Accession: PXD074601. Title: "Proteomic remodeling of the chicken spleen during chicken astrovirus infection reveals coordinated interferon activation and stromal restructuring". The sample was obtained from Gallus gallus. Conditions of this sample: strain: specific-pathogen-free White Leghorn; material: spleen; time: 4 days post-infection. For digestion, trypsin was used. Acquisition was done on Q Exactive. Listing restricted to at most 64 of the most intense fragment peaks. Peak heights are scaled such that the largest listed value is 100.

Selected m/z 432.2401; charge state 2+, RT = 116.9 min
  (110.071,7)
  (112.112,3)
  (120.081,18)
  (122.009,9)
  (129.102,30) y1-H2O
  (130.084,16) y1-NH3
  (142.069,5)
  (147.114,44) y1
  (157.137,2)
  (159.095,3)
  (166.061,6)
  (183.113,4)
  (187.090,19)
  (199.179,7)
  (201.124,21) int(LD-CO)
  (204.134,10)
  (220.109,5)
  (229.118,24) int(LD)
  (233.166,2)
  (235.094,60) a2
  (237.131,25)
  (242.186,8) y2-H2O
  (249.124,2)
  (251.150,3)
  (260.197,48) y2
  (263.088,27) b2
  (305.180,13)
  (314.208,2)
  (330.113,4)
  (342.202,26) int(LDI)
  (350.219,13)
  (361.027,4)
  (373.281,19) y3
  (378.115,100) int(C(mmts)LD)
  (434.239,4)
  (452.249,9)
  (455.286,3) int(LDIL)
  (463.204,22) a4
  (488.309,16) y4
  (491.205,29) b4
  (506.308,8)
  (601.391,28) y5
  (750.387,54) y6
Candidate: IC(mmts)LDILK, tentative; or LC(mmts)LDLLK, doubtful; or MMLDLLK, doubtful
Neutral mass: 862.466 Da